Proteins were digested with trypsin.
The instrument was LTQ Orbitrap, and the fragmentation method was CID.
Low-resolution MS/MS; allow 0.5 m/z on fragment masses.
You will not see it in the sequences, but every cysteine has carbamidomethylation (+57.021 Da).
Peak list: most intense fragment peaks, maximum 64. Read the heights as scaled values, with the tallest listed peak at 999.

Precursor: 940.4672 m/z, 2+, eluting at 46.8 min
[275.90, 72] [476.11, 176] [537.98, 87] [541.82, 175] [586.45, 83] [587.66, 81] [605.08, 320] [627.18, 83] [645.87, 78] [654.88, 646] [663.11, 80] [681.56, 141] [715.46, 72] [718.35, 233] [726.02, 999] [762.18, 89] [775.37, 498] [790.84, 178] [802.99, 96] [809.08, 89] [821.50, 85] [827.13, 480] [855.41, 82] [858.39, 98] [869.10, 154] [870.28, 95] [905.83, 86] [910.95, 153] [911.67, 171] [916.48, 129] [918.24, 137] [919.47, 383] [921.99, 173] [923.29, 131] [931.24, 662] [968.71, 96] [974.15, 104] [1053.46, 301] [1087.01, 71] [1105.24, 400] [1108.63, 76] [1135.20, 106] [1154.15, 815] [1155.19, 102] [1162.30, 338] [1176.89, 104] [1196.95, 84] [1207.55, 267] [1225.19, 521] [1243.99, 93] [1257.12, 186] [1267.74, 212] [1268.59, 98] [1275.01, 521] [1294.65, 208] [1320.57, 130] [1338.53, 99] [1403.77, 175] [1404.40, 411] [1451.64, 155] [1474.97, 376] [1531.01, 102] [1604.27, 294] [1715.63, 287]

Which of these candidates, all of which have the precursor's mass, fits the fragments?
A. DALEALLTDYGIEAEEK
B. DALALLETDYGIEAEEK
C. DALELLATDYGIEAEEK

The answer is C.

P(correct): 99%
Fragment annotation: {"275.90": "y2", "476.11": "y4", "605.08": "y5", "775.37": "y7", "1053.46": "y9", "1154.15": "y10", "1225.19": "y11", "1338.53": "y12", "1451.64": "y13", "790.84": "y14^2", "541.82": "b5", "654.88": "b6", "827.13": "b8", "1105.24": "b10", "1162.30": "b11", "1404.40": "b13", "1604.27": "b15", "809.08": "b8-H2O", "1715.63": "b16-H2O", "627.18": "a6", "726.02": "b7 or y13^2", "931.24": "p-H2O^2", "1155.19": "y10 iso1"}